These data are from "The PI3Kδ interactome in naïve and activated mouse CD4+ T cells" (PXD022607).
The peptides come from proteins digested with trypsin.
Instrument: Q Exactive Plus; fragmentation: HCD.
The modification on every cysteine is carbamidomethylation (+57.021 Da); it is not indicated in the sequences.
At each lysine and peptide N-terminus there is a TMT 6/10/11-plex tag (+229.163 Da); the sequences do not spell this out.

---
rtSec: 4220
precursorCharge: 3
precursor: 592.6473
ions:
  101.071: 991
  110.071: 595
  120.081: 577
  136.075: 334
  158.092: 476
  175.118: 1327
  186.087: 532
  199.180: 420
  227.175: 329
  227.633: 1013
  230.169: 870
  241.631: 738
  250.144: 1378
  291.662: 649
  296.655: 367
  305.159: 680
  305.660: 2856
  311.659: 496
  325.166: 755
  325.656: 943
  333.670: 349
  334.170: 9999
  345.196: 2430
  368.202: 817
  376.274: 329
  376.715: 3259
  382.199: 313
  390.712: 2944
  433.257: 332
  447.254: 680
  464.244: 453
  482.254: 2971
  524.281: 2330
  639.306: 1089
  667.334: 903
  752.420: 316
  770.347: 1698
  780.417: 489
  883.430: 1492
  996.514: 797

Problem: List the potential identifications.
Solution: N[+0.9840]HQGLLLMDTTFR [0.99]

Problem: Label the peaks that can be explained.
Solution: imm(Q) (101.07), imm(H) (110.07), imm(F) (120.08), y1-NH3 (158.09), y1 (175.12), internal QG (186.09), internal LL-CO (199.18), internal LL (227.18), intact tag (230.17), b2^2 (241.63), b3-H2O^2 (296.66), y2-NH3 (305.16), b3^2 (305.66), b4-H2O^2 (325.17), b4-NH3^2 (325.66), b4^2 (334.17), b1 (345.20), b5-NH3^2 (382.20), b5^2 (390.71), b6^2 (447.25), b2-H2O (464.24), b2 (482.25), y4 (524.28), y5 (639.31), b4 (667.33), a5 (752.42), y6 (770.35), b5 (780.42), y7 (883.43), y8 (996.51)

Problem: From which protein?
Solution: Pyruvate carboxylase, mitochondrial (Pc, Q05920), residues 559 to 571; number of other genes with the same peptide: 1.

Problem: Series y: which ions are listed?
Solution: y1, y4, y5, y6, y7 and y8.